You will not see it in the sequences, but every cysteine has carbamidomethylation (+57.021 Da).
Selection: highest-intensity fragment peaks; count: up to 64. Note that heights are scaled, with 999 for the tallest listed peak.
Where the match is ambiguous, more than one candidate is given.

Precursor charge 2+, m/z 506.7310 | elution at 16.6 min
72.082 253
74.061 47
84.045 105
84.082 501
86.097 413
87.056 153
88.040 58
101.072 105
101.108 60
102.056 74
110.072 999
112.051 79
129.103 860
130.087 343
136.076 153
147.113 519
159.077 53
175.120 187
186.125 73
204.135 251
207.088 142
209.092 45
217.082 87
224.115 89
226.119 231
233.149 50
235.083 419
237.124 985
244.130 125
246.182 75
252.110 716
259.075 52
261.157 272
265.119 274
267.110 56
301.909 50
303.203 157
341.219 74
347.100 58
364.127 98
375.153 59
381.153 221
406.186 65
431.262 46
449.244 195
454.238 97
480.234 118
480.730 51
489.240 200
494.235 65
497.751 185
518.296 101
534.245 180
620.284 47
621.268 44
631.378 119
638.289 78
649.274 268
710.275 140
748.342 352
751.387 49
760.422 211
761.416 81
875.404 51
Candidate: TYVDQACR (almost certain)
Elemental formula: C41H65N13O15S | Calculated monoisotopic mass: 1011.4444 Da | Mass error: +3.0 ppm | Share of listed intensity explained: 25% | Bond coverage: 5 of 7 | Measured neutral mass: 1011.447 Da
Peak labels: 72.082 = imm. V, 74.061 = a1, 84.045 = imm. Q-17, 88.040 = imm. D, 101.072 = imm. Q, 136.076 = imm. Y, 175.120 = y1, 237.124 = a2, 265.119 = b2, 406.186 = y3, 534.245 = y4, 649.274 = y5, 748.342 = y6
Another precursor seems to contribute: NHELSGLNK (2+, m/z 506.27): 147.113 = y1, 252.110 = b2, 261.157 = y2, 381.153 = b3, 431.262 = y4, 494.235 = b4, 518.296 = y5, 631.378 = y6, 638.289 = b6, 760.422 = y7

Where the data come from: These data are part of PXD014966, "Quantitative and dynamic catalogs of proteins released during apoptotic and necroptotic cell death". The sample was sourced from Homo sapiens. Sample conditions: time: 1 h; method: label-free. The sample was digested using trypsin. How were the ions fragmented? By HCD.